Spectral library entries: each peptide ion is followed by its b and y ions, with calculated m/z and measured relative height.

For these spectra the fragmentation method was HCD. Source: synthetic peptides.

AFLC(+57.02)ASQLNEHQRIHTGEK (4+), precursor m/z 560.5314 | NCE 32
MZ=147.113; intensity=121; assignment=y1
MZ=219.113; intensity=621; assignment=b2
MZ=276.155; intensity=31; assignment=y2
MZ=332.197; intensity=89; assignment=b3
MZ=333.177; intensity=89; assignment=y3
MZ=420.738; intensity=35; assignment=y7^2+
MZ=434.225; intensity=165; assignment=y4
MZ=484.767; intensity=39; assignment=y8^2+
MZ=487.923; intensity=33; assignment=y12^3+
MZ=519.253; intensity=21; assignment=b13^3+
MZ=530.610; intensity=29; assignment=y13^3+
MZ=553.297; intensity=171; assignment=y9^2+
MZ=559.620; intensity=147; assignment=y14^3+
MZ=571.283; intensity=104; assignment=y5
MZ=583.299; intensity=137; assignment=y15^3+
MZ=617.818; intensity=92; assignment=y10^2+
MZ=636.643; intensity=451; assignment=y16^3+
MZ=655.323; intensity=19; assignment=b17^3+
MZ=674.338; intensity=87; assignment=y17^3+
MZ=674.839; intensity=463; assignment=y11^2+
MZ=684.367; intensity=34; assignment=y6
MZ=723.360; intensity=36; assignment=y18^3+
MZ=731.381; intensity=562; assignment=y12^2+
MZ=778.375; intensity=64; assignment=b13^2+
MZ=795.411; intensity=304; assignment=y13^2+
MZ=838.927; intensity=990; assignment=y14^2+
MZ=840.469; intensity=36; assignment=y7
MZ=874.445; intensity=1000; assignment=y15^2+
MZ=954.461; intensity=368; assignment=y16^2+
MZ=1105.586; intensity=47; assignment=y9
MZ=1348.672; intensity=21; assignment=y11

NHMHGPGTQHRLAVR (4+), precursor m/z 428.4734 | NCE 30
MZ=173.116; intensity=19; assignment=y3^2+
MZ=175.119; intensity=381; assignment=y1
MZ=252.109; intensity=170; assignment=b2
MZ=260.608; intensity=206; assignment=b4^2+
MZ=289.119; intensity=46; assignment=b5^2+
MZ=376.238; intensity=74; assignment=y6^2+
MZ=378.888; intensity=485; assignment=y10^3+
MZ=383.150; intensity=170; assignment=b3
MZ=397.895; intensity=148; assignment=y11^3+
MZ=440.267; intensity=33; assignment=y7^2+
MZ=443.581; intensity=123; assignment=y12^3+
MZ=458.309; intensity=46; assignment=y4
MZ=487.261; intensity=156; assignment=y13^3+
MZ=490.791; intensity=151; assignment=y8^2+
MZ=519.302; intensity=1000; assignment=y9^2+
MZ=520.208; intensity=34; assignment=b4
MZ=532.948; intensity=36; assignment=y14^3+
MZ=567.828; intensity=824; assignment=y10^2+
MZ=596.339; intensity=604; assignment=y11^2+
MZ=664.868; intensity=89; assignment=y12^2+

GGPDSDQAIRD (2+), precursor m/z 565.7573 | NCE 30
MZ=115.050; intensity=14; assignment=b2
MZ=134.045; intensity=14; assignment=y1
MZ=212.103; intensity=50; assignment=b3
MZ=290.146; intensity=197; assignment=y2
MZ=327.130; intensity=69; assignment=b4
MZ=403.230; intensity=101; assignment=y3
MZ=414.162; intensity=42; assignment=b5
MZ=474.267; intensity=163; assignment=y4
MZ=499.239; intensity=16; assignment=b10^2+
MZ=508.736; intensity=1000; assignment=y9^2+
MZ=529.189; intensity=19; assignment=b6
MZ=537.247; intensity=89; assignment=y10^2+
MZ=602.326; intensity=169; assignment=y5
MZ=657.247; intensity=9; assignment=b7
MZ=717.353; intensity=203; assignment=y6
MZ=728.285; intensity=14; assignment=b8
MZ=804.385; intensity=332; assignment=y7
MZ=841.369; intensity=11; assignment=b9
MZ=919.412; intensity=217; assignment=y8
MZ=997.470; intensity=5; assignment=b10
MZ=1016.464; intensity=31; assignment=y9

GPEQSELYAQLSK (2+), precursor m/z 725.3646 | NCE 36
MZ=147.113; intensity=185; assignment=y1
MZ=155.081; intensity=1000; assignment=b2
MZ=234.145; intensity=511; assignment=y2
MZ=284.124; intensity=526; assignment=b3
MZ=347.229; intensity=381; assignment=y3
MZ=412.183; intensity=112; assignment=b4
MZ=475.287; intensity=243; assignment=y4
MZ=499.215; intensity=27; assignment=b5
MZ=546.325; intensity=499; assignment=y5
MZ=628.257; intensity=27; assignment=b6
MZ=709.388; intensity=418; assignment=y6
MZ=741.341; intensity=43; assignment=b7
MZ=822.472; intensity=247; assignment=y7
MZ=904.405; intensity=31; assignment=b8
MZ=951.515; intensity=162; assignment=y8
MZ=1038.547; intensity=385; assignment=y9
MZ=1166.605; intensity=122; assignment=y10
MZ=1295.648; intensity=93; assignment=y11